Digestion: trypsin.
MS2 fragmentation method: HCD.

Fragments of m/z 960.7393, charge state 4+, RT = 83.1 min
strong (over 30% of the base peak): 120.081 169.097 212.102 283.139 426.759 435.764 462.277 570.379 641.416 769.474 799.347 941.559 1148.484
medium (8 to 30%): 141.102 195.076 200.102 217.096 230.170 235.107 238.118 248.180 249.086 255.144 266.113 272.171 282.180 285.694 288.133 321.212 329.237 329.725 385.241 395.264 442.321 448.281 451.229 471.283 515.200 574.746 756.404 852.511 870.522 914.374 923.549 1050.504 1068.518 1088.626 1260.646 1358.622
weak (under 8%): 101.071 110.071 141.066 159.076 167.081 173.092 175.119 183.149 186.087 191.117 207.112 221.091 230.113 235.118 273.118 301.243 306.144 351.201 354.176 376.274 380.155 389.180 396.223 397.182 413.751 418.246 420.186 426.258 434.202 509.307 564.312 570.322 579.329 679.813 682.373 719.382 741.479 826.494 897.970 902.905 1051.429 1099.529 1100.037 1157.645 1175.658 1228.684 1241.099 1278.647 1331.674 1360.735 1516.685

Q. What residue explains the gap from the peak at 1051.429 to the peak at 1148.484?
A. Measured gap 97.055 versus residue mass 97.053: a match to proline (P).

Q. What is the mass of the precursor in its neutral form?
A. The value is 3838.928 Da, the product of (m/z − 1.00728) and 4.

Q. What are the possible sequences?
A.
1) [TMT6plex]-VIQAQTAFSANPANPAILSEASAPIPHDGNLY[Phospho]PR (99%)

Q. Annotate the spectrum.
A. 283.139 ANP internal, 1148.484 y9, 570.379 b3, 120.081 F immonium, 941.559 b7, 769.474 b5, 641.416 b4, 799.347 y6, 169.097 PA internal, 212.102 NP internal, 870.522 b6, 442.321 b2, 282.180 PAI internal, 574.746 y9++, 1358.622 y11, 272.171 y2, 329.237 b1, 914.374 y7, 852.511 b6-H2O, 230.170 intact tag, 1088.626 b8, 923.549 b7-H2O, 141.102 PA-CO internal, 385.241 AILS internal, 451.229 PANPA internal, 288.133 AFS-H2O internal, 395.264 PAIL internal, 255.144 y2-NH3, 217.096 FS-H2O internal, 200.102 QA internal, 235.107 FS internal, 515.200 y3, 1360.735 b11, 159.076 SA internal, 1175.658 b9, 564.312 PANPAI internal, 1100.037 y20++ isotope, 101.071 Q immonium, 273.118 SAN internal, 396.223 NPAI internal, 1228.684 b10-H2O, 354.176 ANPA internal, 175.119 y1, 235.118 PH internal, 397.182 NPAN internal, 1051.429 y8, 141.066 SA-H2O internal, 230.113 QT internal, 306.144 AFS internal, 301.243 a1, 741.479 a5, 1516.685 y13, 186.087 AN internal, 1157.645 b9-H2O, 110.071 H immonium, 679.813 y11++, 420.186 FSAN internal, 173.092 TA internal, 207.112 FS-CO internal, 1099.529 y20++

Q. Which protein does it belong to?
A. Syntenin-1 (SDCBP, O00560), residues 15 to 48.

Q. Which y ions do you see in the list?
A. y1, y2, y3, y6, y7, y8, y9, y11, y13 and y20.

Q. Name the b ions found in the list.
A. b1, b2, b3, b4, b5, b6, b7, b8, b9 and b11.

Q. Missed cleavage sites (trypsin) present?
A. None were missed.